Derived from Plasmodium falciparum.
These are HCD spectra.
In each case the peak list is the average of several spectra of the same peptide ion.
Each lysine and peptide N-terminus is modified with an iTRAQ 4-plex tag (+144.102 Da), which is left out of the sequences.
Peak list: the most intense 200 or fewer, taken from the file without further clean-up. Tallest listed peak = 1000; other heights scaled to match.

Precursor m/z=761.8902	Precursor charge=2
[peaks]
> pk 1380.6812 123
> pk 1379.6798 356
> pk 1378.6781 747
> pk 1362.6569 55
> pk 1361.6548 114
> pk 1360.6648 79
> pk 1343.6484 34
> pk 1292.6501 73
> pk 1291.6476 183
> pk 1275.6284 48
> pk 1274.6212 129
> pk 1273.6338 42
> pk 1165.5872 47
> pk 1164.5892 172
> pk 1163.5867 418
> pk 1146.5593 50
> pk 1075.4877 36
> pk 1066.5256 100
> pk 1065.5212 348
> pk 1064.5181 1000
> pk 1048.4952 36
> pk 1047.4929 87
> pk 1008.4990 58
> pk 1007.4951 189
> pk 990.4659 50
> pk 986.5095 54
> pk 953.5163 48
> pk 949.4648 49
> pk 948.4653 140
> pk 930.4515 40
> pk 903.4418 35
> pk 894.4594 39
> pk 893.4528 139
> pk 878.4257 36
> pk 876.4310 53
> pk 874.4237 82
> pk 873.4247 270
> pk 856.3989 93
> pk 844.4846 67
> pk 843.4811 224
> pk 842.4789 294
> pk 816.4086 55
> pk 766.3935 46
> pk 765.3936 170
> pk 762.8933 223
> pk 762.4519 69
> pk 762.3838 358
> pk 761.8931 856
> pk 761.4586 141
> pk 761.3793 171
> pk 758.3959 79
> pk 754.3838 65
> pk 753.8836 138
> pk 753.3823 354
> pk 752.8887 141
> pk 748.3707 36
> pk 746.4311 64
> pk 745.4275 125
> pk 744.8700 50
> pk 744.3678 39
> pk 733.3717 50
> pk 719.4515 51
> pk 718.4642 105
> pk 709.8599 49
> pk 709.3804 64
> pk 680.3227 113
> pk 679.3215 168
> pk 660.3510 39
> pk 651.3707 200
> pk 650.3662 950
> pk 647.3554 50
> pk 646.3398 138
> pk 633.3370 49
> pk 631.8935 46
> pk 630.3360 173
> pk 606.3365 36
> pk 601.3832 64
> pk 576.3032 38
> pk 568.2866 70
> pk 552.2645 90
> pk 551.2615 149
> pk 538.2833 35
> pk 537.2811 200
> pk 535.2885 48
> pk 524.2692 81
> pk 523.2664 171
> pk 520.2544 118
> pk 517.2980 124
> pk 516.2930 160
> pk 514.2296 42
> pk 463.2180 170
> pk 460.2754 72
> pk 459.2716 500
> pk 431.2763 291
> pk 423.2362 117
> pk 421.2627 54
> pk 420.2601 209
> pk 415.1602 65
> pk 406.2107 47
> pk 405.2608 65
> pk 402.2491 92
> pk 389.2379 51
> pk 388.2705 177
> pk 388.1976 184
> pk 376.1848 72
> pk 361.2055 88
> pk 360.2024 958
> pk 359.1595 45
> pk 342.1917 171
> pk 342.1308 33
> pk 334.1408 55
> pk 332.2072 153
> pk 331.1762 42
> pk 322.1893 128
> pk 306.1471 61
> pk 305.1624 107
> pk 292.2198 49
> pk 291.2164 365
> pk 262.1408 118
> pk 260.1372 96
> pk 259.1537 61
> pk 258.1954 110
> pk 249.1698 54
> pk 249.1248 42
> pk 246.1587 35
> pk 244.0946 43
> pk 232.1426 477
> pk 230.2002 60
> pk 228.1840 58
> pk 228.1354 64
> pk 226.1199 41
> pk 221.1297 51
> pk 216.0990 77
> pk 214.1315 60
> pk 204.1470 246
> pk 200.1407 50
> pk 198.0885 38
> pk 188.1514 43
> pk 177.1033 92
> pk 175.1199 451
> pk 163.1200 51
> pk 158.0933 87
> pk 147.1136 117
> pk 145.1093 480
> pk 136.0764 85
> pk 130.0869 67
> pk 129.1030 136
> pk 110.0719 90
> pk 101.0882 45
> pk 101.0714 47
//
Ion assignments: 175.1199: y_1 +R; 322.1893: y_2 +F; 423.2362: y_3 +T; 537.2811: y_4 +N; 650.3662: y_5 +I; 765.3936: y_6 +D; 893.4528: y_7 +Q; 1007.4951: y_8 +N; 1064.5181: y_9 +G; 1163.5867: y_10 +V; 1291.6476: y_11 +Q; 232.1426: b_1 +S; 360.2024: b_2 +Q; 459.2716: b_3 +V; 516.2930: b_4 +G; 630.3360: b_5 +N; 758.3959: b_6 +Q; 873.4247: b_7 +D; 986.5095: b_8 +I; 158.0933: y_1-NH3; 305.1624: y_2-NH3; 406.2107: y_3-NH3; 520.2544: y_4-NH3; 633.3370: y_5-NH3; 748.3707: y_6-NH3; 876.4310: y_7-NH3; 990.4659: y_8-NH3; 1047.4929: y_9-NH3; 1146.5593: y_10-NH3; 1273.6338: y_11-H2O; 1274.6212: y_11-NH3; 342.1917: b_2-H2O; 856.3989: b_7-NH3; 204.1470: a_1; 332.2072: a_2; 431.2763: a_3; 752.8887: prec-H2O++; 753.3823: prec-NH3++; 761.8931: prec++; 198.0885: internal NT-H2O; 200.1407: internal QV-CO; 216.0990: internal NT; 221.1297: internal TF-CO; 228.1354: internal QV; 244.0946: internal QD; 249.1248: internal TF; 415.1602: internal GNQD; 101.0714: immonium Q; 145.1093: tag ion; 361.2055: b_2 M+1; 460.2754: b_3 M+1; 538.2833: y_4 M+1; 651.3707: y_5 M+1; 753.8836: prec-NH3++ M+1; 754.3838: prec-NH3++ M+2; 762.3838: prec++ M+1; 762.8933: prec++ M+2; 766.3935: y_6 M+1; 874.4237: b_7 M+1; 894.4594: y_7 M+1; 1008.4990: y_8 M+1; 1048.4952: y_9-NH3 M+1; 1065.5212: y_9 M+1; 1066.5256: y_9 M+2; 1164.5892: y_10 M+1; 1165.5872: y_10 M+2; 1275.6284: y_11-NH3 M+1; 1292.6501: y_11 M+1
Rank 1: SQVGNQDINTFR - 0.99
Molecular formula: C61[13C]3H103N20[15N]O22